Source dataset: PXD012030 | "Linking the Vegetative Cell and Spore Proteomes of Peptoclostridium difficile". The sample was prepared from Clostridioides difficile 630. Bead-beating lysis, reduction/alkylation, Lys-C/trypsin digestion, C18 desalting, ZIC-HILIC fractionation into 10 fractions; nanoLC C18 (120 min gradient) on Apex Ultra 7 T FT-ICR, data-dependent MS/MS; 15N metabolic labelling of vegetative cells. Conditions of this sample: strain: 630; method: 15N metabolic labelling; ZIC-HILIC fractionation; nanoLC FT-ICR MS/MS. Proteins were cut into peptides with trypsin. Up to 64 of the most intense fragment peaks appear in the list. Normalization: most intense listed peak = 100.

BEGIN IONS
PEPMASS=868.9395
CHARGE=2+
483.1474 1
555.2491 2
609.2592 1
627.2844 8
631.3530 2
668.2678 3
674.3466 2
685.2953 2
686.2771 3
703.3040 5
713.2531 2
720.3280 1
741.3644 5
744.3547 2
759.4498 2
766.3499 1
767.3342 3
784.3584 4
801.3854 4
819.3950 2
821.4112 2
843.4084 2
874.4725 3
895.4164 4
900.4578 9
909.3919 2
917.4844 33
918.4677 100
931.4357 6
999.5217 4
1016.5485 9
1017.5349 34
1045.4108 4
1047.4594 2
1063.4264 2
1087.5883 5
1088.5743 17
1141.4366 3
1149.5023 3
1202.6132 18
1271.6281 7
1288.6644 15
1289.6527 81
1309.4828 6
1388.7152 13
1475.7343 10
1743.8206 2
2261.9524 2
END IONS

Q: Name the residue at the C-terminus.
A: Arginine (R).

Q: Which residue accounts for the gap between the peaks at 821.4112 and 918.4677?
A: The match is proline (P): gap 97.0565, residue mass 97.0528.

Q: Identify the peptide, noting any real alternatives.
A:
#1 NFSVSNAVPFAIEAN(deam)R (90%)

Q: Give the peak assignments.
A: 674.3466 [y6], 703.3040 [b7-NH3], 720.3280 [b7], 801.3854 [b8-H2O], 819.3950 [b8], 821.4112 [y7], 900.4578 [y8-H2O], 918.4677 [y8], 999.5217 [y9-H2O], 1017.5349 [y9], 1088.5743 [y10], 1202.6132 [y11], 1271.6281 [y12-H2O], 1289.6527 [y12], 1388.7152 [y13], 1475.7343 [y14]

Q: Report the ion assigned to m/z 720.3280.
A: m/z 720.3280 = b7; the first 7 residues (NFSVSNA), charge 1+.

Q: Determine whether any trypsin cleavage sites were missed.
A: Zero missed sites.